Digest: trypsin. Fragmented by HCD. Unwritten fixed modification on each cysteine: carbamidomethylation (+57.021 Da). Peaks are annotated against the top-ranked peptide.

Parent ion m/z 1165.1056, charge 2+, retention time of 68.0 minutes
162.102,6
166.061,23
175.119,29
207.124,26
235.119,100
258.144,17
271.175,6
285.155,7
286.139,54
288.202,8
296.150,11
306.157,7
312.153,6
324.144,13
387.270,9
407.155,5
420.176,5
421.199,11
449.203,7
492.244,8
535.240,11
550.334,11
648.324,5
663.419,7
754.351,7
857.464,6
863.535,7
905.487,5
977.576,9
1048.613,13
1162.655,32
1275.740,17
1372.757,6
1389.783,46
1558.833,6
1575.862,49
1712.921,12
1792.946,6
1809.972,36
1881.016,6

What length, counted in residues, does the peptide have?
It has 20 residues.

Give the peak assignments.
* 175.119 = y1
* 271.175 = y2-NH3
* 285.155 = b3
* 288.202 = y2
* 306.157 = int(APH)
* 387.270 = y3
* 421.199 = int(PHW)
* 535.240 = int(PHWN)
* 550.334 = y4
* 663.419 = y5
* 863.535 = y7
* 977.576 = y8
* 1048.613 = y9
* 1162.655 = y10

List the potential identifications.
* NGIYAPHWNNNANSLLYVIR - 90%